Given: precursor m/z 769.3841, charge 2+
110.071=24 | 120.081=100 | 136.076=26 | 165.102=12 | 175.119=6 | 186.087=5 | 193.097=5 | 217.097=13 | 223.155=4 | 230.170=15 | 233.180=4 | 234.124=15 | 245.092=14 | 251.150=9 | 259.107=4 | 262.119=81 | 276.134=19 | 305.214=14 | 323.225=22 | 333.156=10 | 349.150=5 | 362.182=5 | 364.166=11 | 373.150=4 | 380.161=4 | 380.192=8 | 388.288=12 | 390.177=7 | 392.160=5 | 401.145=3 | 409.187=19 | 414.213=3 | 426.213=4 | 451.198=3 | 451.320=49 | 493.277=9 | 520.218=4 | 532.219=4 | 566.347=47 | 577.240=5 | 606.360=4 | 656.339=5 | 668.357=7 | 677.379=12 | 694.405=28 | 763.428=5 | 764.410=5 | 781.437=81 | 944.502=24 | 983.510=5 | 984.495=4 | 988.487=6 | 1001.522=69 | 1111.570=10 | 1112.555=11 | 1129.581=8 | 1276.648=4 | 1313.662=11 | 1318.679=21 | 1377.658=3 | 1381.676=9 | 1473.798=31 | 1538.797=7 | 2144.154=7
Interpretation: FNFQGYSQDK[+304.2071] (0.99)
Mods: a TMTpro tag on K10; Mass error: +0.2 ppm; Share of listed intensity explained: 70%; Bond coverage: 8 of 9; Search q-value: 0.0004; Neutral mass: 1536.754 Da; Stretches of unproven order: F1-N2
Peak identities:
- 120.081: imm. F
- 136.076: imm. Y
- 186.087: internal QG
- 234.124: a2
- 245.092: b2-NH3
- 262.119: b2
- 276.134: internal FQ
- 305.214: tag ion
- 333.156: internal FQG
- 349.150: internal QGY
- 390.177: internal NFQ
- 392.160: b3-NH3
- 409.187: b3
- 451.320: y1
- 520.218: b4-NH3
- 566.347: y2
- 577.240: b5-NH3
- 677.379: y3-NH3
- 694.405: y3
- 763.428: y4-H2O
- 764.410: y4-NH3
- 781.437: y4
- 944.502: y5
- 983.510: y6-H2O
- 984.495: y6-NH3
- 1001.522: y6
- 1111.570: y7-H2O
- 1112.555: y7-NH3
- 1129.581: y7
- 1276.648: y8

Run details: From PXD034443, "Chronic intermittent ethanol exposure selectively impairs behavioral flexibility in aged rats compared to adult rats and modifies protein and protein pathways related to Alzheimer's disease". This one is from Rattus norvegicus. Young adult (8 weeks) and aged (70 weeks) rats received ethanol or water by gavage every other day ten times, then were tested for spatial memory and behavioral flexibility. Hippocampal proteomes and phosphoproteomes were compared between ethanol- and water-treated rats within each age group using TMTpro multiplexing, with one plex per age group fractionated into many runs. Sample details: material: hippocampus; time: young adult (8 weeks old at start); tmt mix: ethanol gavage and water gavage rats; fraction: 23. Cleaved with trypsin. Analysis was carried out on Q Exactive HF.